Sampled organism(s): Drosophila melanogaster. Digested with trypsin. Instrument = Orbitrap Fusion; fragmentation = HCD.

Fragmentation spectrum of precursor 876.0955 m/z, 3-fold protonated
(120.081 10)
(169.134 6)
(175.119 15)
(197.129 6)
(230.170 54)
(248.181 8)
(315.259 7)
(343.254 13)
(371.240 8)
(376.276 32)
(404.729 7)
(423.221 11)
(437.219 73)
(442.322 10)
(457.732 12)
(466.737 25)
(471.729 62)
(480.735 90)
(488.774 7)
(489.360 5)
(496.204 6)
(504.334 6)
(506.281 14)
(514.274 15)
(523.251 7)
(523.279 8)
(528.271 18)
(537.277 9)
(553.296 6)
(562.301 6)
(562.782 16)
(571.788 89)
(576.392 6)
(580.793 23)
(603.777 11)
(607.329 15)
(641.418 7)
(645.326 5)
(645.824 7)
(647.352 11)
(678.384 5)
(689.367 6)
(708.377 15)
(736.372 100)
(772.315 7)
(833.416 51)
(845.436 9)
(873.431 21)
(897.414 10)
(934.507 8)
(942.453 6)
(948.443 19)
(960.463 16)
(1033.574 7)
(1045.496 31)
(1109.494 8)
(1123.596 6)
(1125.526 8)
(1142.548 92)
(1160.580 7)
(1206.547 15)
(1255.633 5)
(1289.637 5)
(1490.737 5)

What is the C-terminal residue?
R, arginine.

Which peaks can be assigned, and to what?
- b4, 736.372
- y10-CH4SO, 1142.548
- b6^2, 480.735
- b8-H2O^2, 571.788
- b5^2, 437.219
- b6-H2O^2, 471.729
- whole tag, 230.170
- y7-CH4SO, 833.416
- y9-CH4SO, 1045.496
- b8^2, 580.793
- b5, 873.431
- y8-CH4SO, 948.443
- b7-H2O^2, 528.271
- b6, 960.463
- y1, 175.119
- y10, 1206.547
- b3, 607.329
- a4, 708.377
- b2, 506.281
- internal IPPD, 423.221
- y5-CH4SO, 647.352
- y10^2, 603.777
- immonium F, 120.081
- y7, 897.414
- b7^2, 537.277
- a5, 845.436
- y19^2, 1125.526
- y3-CH4SO, 371.240
- y9, 1109.494
- b9-H2O^2+i, 645.824
- b8, 1160.580
- b6-H2O, 942.453
- internal PPDGE, 496.204
- y11-CH4SO, 1255.633
- b9-H2O, 1289.637
- b9-H2O^2, 645.326

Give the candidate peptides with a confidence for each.
(tmt)-FETEHSISFIPPDGEFELM(ox)R
Match probability: 0.99

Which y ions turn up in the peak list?
y1, y7, y9, y10 and y19.

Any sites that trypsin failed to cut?
No missed cleavages.